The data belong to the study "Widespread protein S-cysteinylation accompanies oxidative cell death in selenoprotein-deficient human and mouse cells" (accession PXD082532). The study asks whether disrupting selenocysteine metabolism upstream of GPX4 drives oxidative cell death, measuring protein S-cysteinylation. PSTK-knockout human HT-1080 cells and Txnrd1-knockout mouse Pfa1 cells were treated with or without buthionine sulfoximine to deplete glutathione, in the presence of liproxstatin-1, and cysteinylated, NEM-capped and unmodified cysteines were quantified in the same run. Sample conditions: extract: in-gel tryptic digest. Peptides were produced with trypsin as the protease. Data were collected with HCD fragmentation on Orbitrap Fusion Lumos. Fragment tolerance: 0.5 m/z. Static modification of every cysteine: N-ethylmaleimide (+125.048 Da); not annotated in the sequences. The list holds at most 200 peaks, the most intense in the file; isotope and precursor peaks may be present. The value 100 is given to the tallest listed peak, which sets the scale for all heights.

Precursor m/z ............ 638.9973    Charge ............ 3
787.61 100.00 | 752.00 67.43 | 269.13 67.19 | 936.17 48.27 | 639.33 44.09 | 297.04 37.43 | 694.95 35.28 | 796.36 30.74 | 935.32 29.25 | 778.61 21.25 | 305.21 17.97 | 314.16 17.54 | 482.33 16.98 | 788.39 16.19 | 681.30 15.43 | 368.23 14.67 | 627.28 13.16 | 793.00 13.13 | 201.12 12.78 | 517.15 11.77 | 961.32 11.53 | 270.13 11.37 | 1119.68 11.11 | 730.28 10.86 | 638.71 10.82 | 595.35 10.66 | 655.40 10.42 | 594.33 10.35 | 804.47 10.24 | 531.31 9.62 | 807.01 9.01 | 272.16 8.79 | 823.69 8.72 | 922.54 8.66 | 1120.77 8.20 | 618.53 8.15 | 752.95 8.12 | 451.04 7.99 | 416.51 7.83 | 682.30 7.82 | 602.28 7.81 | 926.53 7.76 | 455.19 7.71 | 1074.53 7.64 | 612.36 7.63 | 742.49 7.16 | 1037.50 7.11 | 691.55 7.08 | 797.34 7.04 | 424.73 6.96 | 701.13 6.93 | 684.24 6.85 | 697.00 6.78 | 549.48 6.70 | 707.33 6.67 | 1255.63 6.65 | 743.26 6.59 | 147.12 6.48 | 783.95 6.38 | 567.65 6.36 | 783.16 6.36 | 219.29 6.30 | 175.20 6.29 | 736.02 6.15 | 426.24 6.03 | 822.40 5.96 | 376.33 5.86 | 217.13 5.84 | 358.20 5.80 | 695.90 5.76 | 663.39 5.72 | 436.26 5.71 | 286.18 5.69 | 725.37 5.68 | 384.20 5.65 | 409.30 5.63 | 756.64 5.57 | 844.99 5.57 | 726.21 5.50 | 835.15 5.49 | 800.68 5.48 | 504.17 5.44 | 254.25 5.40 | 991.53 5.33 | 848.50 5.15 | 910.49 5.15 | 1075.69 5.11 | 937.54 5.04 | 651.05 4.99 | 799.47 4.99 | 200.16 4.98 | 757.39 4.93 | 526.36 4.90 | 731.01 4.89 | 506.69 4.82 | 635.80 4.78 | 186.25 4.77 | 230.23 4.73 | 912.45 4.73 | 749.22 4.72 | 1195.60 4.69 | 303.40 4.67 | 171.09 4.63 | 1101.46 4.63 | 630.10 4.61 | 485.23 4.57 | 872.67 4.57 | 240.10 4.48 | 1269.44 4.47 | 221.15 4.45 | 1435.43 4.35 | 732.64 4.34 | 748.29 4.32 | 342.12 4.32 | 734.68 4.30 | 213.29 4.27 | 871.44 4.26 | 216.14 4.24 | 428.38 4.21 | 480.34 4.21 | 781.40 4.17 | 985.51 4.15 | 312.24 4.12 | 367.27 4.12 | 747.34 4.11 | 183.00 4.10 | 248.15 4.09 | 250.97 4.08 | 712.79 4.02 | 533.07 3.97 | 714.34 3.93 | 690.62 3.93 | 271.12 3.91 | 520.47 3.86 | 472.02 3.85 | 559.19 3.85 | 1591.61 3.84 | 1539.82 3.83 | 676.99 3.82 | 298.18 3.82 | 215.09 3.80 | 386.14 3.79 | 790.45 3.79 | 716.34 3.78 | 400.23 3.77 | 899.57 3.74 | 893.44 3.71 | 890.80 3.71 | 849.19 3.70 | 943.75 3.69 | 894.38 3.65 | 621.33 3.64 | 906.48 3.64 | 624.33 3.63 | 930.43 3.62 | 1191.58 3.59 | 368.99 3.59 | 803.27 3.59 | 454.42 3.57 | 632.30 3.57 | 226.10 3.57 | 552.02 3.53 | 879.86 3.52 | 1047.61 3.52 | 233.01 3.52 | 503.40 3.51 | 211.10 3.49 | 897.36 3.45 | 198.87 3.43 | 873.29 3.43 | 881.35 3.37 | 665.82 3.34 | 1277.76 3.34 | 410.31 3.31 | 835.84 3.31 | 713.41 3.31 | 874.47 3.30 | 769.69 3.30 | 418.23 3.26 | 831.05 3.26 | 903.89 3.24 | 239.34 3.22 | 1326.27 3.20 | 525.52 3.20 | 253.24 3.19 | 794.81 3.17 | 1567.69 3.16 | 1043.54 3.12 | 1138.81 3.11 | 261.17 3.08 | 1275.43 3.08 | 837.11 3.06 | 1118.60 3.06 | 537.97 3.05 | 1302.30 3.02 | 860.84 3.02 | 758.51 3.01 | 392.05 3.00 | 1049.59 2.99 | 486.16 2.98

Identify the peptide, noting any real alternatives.
* CLANLRPLLDSGTMGTK, 0.99

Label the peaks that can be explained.
| m/z | ion |
|---|---|
| 147.12 | y1+ |
| 201.12 | a1+ |
| 248.15 | y2+ |
| 269.13 | y5++ |
| 305.21 | y3+ |
| 314.16 | a2+ |
| 342.12 | b2+ |
| 436.26 | y4+ |
| 594.33 | y6+ |
| 681.30 | y7+ |
| 682.30 | y7+ isotope |
| 694.95 | y13++ |
| 752.00 | y14++ |
| 778.61 | y15-H2O++ |
| 787.61 | y15++ |
| 796.36 | y8+ |
| 797.34 | y8+ isotope |
| 893.44 | b7+ |
| 1119.68 | b9+ or y11+ |

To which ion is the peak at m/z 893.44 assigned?
The annotation at m/z 893.44 is b7+, which stands for the first 7 residues (CLANLRP), charge 1+.

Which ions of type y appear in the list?
y1, y2, y3, y4, y5, y6, y7, y8, y13, y14 and y15.

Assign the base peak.
m/z 787.61, ion y15++, the last 15 residues (ANLRPLLDSGTMGTK), charge 2+.